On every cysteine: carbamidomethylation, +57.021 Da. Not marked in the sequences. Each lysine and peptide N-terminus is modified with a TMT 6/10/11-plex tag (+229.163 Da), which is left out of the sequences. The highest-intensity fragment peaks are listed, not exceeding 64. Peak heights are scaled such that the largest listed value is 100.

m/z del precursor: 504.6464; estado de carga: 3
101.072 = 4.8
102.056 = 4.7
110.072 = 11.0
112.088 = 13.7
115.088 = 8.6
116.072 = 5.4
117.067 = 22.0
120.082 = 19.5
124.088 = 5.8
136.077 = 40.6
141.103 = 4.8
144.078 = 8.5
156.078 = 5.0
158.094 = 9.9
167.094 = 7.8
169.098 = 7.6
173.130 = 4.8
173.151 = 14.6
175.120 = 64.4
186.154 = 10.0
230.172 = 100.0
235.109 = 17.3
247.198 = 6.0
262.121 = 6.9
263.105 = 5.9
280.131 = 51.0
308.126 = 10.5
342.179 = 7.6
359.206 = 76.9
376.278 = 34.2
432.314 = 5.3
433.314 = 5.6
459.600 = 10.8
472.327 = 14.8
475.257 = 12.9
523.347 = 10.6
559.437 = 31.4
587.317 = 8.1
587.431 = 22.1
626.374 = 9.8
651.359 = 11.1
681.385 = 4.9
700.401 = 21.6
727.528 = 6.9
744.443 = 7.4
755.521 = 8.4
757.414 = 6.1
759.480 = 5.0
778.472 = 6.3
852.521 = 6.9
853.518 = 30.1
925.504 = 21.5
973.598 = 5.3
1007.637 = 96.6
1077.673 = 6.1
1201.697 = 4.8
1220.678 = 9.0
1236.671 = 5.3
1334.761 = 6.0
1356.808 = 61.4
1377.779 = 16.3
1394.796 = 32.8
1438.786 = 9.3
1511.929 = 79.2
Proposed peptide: KPAMSYK
Conf.: 0.95
Competing matches: none
Modifications: only the fixed ones
Theoretical neutral mass: 1510.9150 Da
Mass error: +1.6 ppm
Share of listed intensity explained: 31%
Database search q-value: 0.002
Protein: ABC transporter substrate-binding protein (H16_A3655, Q0K5K9)
Position in protein: 283-289
Species: Cupriavidus necator
Observed mass: 1510.917 Da
Fragment ions: 230.172 is tag ion, 1511.929 is precursor, 136.077 is Y immonium, 376.278 is y1, 559.437 is a1, 587.431 is b1, 925.504 is y6, 626.374 is y3, 755.521 is b3, 727.528 is a3, 757.414 is y4, 973.598 is b5

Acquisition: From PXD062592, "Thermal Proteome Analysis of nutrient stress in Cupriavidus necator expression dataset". Taxonomy: Cupriavidus necator H16. Sample details: strain: H16; material: cells. Proteolysis: trypsin. The measurements were made on Q Exactive. Peaks come from MaxQuant's processed lists, in which most multiply charged fragments are given as 1+.